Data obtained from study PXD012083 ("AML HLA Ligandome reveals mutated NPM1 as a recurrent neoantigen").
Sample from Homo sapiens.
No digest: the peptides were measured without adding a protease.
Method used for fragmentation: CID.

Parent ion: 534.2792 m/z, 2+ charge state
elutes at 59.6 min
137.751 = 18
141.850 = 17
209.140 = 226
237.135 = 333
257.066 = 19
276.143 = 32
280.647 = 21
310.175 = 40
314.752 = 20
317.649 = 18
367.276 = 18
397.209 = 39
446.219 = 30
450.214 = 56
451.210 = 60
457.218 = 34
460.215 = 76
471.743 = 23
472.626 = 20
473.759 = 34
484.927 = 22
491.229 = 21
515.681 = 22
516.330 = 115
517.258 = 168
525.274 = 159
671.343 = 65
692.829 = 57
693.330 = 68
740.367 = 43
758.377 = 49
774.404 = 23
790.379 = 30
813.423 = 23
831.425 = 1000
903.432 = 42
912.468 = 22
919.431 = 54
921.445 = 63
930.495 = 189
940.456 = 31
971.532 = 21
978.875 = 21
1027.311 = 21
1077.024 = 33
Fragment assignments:
- y2, 310.175
- y3, 397.209
- y6, 774.404
- y7, 831.425
- y8, 930.495
- b2, 237.135
- b4, 457.218
- b6, 671.343
- b7, 758.377
- b8, 921.445
- y7-18, 813.423
- b3-18, 276.143
- b7-18, 740.367
- b8-18, 903.432
- a2, 209.140
- precursor-18^2, 525.274
Sequence: HVGYTLSYK (prob. 0.99)
Mods: none; Formula: C50H74N12O14; Precursor error: -0.8 ppm; Bonds covered: 7 of 8; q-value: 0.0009; Source protein: Hematopoietic SH2 domain-containing protein (HSH2D, Q96JZ2); Protein's organism: Homo sapiens; Order taken from the database: T5-L6